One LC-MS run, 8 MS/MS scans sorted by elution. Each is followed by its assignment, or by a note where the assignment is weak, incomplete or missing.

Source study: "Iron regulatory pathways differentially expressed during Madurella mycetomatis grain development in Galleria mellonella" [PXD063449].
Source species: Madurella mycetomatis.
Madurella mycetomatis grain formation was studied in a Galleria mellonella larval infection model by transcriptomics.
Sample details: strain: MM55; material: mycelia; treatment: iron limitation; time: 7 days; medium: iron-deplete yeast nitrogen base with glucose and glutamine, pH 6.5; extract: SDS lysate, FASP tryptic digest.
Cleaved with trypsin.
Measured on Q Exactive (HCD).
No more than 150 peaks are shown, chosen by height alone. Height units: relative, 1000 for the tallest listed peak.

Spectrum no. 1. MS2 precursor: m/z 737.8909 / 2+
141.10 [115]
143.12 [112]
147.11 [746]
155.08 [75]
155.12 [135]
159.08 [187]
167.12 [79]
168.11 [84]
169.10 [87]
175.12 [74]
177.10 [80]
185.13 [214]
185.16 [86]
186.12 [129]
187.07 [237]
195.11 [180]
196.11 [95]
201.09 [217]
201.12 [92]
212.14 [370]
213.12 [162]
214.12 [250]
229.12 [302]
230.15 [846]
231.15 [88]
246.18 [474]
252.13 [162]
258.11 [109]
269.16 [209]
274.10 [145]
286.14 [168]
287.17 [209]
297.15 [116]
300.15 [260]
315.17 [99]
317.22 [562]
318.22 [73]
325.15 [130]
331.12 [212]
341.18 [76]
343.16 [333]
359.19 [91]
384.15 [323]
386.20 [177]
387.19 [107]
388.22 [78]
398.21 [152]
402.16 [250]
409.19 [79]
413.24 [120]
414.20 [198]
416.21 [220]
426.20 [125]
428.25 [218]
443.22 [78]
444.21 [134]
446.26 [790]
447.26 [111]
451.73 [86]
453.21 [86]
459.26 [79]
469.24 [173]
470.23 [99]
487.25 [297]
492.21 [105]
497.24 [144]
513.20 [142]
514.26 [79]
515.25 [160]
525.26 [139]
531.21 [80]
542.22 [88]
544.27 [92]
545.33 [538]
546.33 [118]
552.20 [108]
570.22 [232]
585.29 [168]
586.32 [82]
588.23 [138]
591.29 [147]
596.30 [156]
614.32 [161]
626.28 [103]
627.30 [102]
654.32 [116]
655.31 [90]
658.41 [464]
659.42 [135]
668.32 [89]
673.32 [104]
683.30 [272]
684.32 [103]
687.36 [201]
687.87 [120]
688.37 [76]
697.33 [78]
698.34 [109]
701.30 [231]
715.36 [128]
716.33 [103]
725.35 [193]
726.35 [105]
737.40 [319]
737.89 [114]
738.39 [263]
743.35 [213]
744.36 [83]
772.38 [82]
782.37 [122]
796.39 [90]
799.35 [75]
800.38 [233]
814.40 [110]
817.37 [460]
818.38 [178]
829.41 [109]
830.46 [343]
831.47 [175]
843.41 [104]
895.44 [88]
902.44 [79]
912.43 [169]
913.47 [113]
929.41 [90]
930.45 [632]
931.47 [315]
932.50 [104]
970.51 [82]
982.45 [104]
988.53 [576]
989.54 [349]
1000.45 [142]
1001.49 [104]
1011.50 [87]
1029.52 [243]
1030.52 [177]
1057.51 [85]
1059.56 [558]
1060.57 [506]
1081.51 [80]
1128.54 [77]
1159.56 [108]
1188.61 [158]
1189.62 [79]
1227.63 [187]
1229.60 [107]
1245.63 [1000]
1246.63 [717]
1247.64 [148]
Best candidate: TKGEAGTGDIVEAVK (prob. 0.99)
Molecular formula: C62H107N17O24; Precursor error: -0.2 ppm; Backbone bonds with an ion: 13 of 14; Observed mass: 1473.767 Da
Ions assigned: 147.11 (y1); 246.18 (y2); 317.22 (y3); 446.26 (y4); 545.33 (y5); 658.41 (y6); 830.46 (y8); 988.53 (y10); 1059.56 (y11); 1188.61 (y12); 1245.63 (y13); 687.36 (y14++); 230.15 (b2); 287.17 (b3); 416.21 (b4); 487.25 (b5); 544.27 (b6); 817.37 (b9); 409.19 (b9++); 930.45 (b10); 1029.52 (b11); 1229.60 (b13); 428.25 (y4-H2O); 970.51 (y10-H2O); 1227.63 (y13-H2O); 614.32 (y13-H2O++); 212.14 (b2-H2O); 213.12 (b2-NH3); 269.16 (b3-H2O); 398.21 (b4-H2O); 469.24 (b5-H2O); 470.23 (b5-NH3); 343.16 (b8-NH3++); 799.35 (b9-H2O); 1011.50 (b11-H2O); 388.22 (a4); 737.89 (p++); 159.08 (internal GT); 186.12 (internal KG); 187.07 (internal GE); 201.09 (internal EA); 201.12 (internal DI-CO); 229.12 (internal DI); 258.11 (internal GEA); 274.10 (internal TGD); 286.14 (internal GDI); 297.15 (internal KGE-H2O); 300.15 (internal VEA); 315.17 (internal KGE); 331.12 (internal GTGD); 386.20 (internal KGEA); 387.19 (internal TGDI); 413.24 (internal IVEA); 231.15 (b2 isotope); 318.22 (y3 isotope); 447.26 (y4 isotope); 659.42 (y6 isotope); 818.38 (b9 isotope); 831.47 (y8 isotope); 989.54 (y10 isotope); 1030.52 (b11 isotope); 1060.57 (y11 isotope); 1246.63 (y13 isotope); 1247.64 (y13 2nd isotope)

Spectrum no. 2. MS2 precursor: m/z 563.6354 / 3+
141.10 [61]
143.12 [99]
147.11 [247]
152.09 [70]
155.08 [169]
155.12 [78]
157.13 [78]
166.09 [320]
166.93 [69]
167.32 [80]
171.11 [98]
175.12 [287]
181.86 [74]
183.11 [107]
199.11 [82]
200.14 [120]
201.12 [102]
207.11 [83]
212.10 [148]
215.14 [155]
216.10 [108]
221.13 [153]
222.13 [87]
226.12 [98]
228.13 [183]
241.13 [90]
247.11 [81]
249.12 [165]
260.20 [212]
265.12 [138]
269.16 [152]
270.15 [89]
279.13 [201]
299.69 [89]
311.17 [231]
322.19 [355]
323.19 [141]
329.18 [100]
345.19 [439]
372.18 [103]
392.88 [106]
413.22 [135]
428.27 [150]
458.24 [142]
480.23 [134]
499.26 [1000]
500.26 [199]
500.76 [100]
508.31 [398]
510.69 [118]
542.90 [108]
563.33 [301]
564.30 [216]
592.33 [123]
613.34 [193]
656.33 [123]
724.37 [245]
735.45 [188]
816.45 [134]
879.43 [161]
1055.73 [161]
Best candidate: STRPGPQTENITFLK (prob. 0.99)
Molecular formula: C74H121N21O24; Precursor error: -2.9 ppm; Backbone bonds with an ion: 8 of 14; Observed mass: 1687.884 Da
Ions assigned: 147.11 (y1); 260.20 (y2); 508.31 (y4); 735.45 (y6); 345.19 (b3); 499.26 (b5); 724.37 (b7); 413.22 (b8++); 241.13 (b5-H2O++); 311.17 (internal NIT-H2O); 329.18 (internal NIT)

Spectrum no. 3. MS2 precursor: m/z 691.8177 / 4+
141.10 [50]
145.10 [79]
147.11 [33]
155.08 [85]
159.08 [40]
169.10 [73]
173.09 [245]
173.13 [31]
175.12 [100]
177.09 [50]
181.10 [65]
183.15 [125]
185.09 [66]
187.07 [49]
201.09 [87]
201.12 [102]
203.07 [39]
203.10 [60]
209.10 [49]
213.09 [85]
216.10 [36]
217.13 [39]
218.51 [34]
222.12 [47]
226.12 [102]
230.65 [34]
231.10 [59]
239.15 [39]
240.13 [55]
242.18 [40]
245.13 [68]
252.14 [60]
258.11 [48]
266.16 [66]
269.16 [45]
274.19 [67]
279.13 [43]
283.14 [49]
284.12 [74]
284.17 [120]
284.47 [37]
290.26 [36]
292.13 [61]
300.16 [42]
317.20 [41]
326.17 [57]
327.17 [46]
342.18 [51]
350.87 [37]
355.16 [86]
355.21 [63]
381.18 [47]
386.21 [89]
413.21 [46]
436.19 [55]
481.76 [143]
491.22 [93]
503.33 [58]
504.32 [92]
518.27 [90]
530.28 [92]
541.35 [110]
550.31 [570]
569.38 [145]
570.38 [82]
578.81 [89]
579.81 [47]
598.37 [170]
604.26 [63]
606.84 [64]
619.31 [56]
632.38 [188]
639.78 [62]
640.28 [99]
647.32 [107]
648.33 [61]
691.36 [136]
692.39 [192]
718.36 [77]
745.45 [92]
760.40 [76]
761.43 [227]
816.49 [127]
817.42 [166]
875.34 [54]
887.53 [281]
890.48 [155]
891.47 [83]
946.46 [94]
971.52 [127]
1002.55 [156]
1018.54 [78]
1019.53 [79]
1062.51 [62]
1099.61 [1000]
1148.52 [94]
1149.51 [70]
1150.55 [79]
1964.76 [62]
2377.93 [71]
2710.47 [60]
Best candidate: AGPATEEDSYKADAPLSDEGIEYAHK (prob. 0.90)
Molecular formula: C119H178N30O46; Precursor error: -3.4 ppm; Backbone bonds with an ion: 10 of 25; Observed mass: 2763.242 Da
Ions assigned: 147.11 (y1); 284.17 (y2); 355.21 (y3); 518.27 (y4); 647.32 (y5); 760.40 (y6); 817.42 (y7); 946.46 (y8); 1148.52 (y10); 226.12 (b3); 266.16 (y2-H2O); 648.33 (y5 isotope); 1149.51 (y10 isotope)

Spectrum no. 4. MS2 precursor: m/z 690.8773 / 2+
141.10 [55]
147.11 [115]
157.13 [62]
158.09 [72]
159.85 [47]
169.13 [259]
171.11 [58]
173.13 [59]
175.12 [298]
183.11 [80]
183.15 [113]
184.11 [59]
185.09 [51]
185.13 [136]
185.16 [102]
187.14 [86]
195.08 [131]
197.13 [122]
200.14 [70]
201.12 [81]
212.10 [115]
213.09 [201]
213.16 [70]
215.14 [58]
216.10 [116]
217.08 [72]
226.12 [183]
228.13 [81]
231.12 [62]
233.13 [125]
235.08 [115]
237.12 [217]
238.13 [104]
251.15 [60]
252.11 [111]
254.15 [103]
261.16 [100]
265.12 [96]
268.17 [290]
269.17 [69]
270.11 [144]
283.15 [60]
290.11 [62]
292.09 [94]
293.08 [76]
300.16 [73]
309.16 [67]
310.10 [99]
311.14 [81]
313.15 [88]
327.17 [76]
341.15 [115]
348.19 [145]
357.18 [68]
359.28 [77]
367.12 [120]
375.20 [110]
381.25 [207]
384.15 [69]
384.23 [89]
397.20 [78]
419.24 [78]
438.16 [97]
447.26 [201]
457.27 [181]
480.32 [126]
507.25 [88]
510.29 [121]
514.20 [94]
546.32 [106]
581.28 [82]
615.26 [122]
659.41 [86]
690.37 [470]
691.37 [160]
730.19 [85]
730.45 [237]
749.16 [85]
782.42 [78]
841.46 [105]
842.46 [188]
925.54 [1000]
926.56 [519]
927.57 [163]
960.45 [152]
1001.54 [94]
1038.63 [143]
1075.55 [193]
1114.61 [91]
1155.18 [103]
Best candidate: NPDGAPVALVVNSK (prob. 0.99)
Molecular formula: C60H101N17O20; Precursor error: -0.6 ppm; Backbone bonds with an ion: 9 of 13; Observed mass: 1379.740 Da
Ions assigned: 147.11 (y1); 348.19 (y3); 447.26 (y4); 546.32 (y5); 659.41 (y6); 730.45 (y7); 926.56 (y9); 212.10 (b2); 384.15 (b4); 195.08 (b2-NH3); 310.10 (b3-NH3); 367.12 (b4-NH3); 438.16 (b5-NH3); 184.11 (a2); 927.57 (y9 isotope)

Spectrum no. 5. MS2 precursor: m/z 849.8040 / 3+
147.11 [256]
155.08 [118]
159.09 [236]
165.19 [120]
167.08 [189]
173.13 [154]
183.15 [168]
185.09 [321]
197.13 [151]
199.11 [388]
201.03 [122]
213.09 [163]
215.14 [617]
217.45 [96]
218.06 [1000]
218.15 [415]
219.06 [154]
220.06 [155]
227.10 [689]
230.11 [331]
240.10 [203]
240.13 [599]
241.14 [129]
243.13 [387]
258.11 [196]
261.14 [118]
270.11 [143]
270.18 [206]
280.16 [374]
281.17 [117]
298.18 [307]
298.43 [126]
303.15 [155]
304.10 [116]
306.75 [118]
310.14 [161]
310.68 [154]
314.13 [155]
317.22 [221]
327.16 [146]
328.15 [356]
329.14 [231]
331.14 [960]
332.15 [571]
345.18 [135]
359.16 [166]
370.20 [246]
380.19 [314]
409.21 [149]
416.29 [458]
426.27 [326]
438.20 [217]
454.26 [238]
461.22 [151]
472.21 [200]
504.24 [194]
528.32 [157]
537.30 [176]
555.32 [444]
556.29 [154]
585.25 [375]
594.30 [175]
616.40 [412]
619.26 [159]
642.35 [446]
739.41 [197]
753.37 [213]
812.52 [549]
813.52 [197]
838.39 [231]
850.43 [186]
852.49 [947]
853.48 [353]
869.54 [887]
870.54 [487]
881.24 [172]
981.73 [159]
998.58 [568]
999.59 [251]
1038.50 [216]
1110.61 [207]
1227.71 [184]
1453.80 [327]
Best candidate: IEPSIKSEPIPETQEGPVTVVVAK (prob. 0.90)
Molecular formula: C114H191N27O38; Precursor error: +2.3 ppm; Backbone bonds with an ion: 10 of 23; Observed mass: 2546.390 Da
Ions assigned: 147.11 (y1); 218.15 (y2); 317.22 (y3); 416.29 (y4); 616.40 (y6); 812.52 (y8); 869.54 (y9); 998.58 (y10); 1453.80 (y14); 243.13 (b2); 426.27 (y9-H2O++); 555.32 (y11-NH3++); 409.21 (b4-H2O); 215.14 (a2); 270.18 (internal VVA); 280.16 (internal PSI-H2O); 298.18 (internal PSI); 310.14 (internal PET-H2O); 314.13 (internal EPS); 327.16 (internal KSE-H2O); 328.15 (internal PET); 345.18 (internal KSE); 585.25 (internal PETQE); 642.35 (internal PSIKSE); 281.17 (internal PSI-H2O isotope); 870.54 (y9 isotope); 999.59 (y10 isotope)

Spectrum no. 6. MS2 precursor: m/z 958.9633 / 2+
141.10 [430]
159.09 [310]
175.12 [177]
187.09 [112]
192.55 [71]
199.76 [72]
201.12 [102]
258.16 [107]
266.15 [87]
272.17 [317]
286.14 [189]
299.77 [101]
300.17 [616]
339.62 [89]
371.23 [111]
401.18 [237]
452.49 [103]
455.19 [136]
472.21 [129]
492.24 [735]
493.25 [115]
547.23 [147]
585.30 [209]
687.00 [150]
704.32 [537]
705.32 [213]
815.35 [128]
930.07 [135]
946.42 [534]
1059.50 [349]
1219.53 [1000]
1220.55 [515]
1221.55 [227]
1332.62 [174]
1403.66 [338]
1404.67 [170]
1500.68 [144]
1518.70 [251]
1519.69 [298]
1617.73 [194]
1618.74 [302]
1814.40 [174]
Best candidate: IWVDAIC[+57.0215]INQPDTSER (prob. 0.99)
Molecular formula: C82H129N23O28S; Precursor error: +1.2 ppm; Backbone bonds with an ion: 10 of 15; Observed mass: 1915.912 Da
Ions assigned: 175.12 (y1); 492.24 (y4); 704.32 (y6); 946.42 (y8); 1059.50 (y9); 1219.53 (y10); 1332.62 (y11); 1403.66 (y12); 1518.70 (y13); 1617.73 (y14); 300.17 (b2); 585.30 (b5); 815.35 (y7-NH3); 1500.68 (y13-H2O); 272.17 (a2); 286.14 (internal VDA); 401.18 (internal WVD); 455.19 (internal NQPD); 159.09 (immonium W); 705.32 (y6 isotope); 1220.55 (y10 isotope); 1221.55 (y10 2nd isotope); 1404.67 (y12 isotope); 1519.69 (y13 isotope); 1618.74 (y14 isotope)

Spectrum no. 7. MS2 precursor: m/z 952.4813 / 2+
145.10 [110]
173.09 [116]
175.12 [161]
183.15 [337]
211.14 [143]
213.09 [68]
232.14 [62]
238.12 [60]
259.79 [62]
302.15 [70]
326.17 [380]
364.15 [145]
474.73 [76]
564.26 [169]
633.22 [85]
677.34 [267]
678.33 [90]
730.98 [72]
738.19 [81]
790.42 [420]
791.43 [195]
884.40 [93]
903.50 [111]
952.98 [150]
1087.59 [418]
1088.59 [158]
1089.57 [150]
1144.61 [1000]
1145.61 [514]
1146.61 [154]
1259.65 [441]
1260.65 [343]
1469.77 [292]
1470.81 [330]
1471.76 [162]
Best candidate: ATFDPLDGPSIIIC[+57.0215]TAGR (prob. 0.99)
Molecular formula: C83H134N22O27S; Precursor error: -1.5 ppm; Backbone bonds with an ion: 11 of 17; Observed mass: 1902.948 Da
Ions assigned: 175.12 (y1); 232.14 (y2); 564.26 (y5); 677.34 (y6); 790.42 (y7); 903.50 (y8); 1087.59 (y10); 1144.61 (y11); 1259.65 (y12); 1469.77 (y14); 173.09 (b2); 302.15 (b3-H2O); 145.10 (a2); 183.15 (internal PL-CO); 211.14 (internal PL); 213.09 (internal DP); 326.17 (internal DPL); 364.15 (internal TFD); 678.33 (y6 isotope); 791.43 (y7 isotope); 1088.59 (y10 isotope); 1145.61 (y11 isotope); 1146.61 (y11 2nd isotope); 1260.65 (y12 isotope)

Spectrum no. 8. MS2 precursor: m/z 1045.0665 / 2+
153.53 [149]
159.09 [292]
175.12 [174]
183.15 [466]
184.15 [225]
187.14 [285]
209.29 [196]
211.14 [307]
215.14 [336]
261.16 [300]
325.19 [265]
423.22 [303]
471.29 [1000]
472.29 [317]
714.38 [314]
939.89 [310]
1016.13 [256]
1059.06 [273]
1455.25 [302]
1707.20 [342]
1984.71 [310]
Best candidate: TLTPIETLYETIGWPLNK (prob. 0.60) / anything else (prob. 0.40)
Observed mass: 2088.118 Da
Ions assigned: 261.16 (y2); 471.29 (y4); 714.38 (y6); 215.14 (b2); 187.14 (a2); 183.15 (internal PI-CO); 211.14 (internal PI); 325.19 (internal PLN); 159.09 (immonium W); 472.29 (y4 isotope)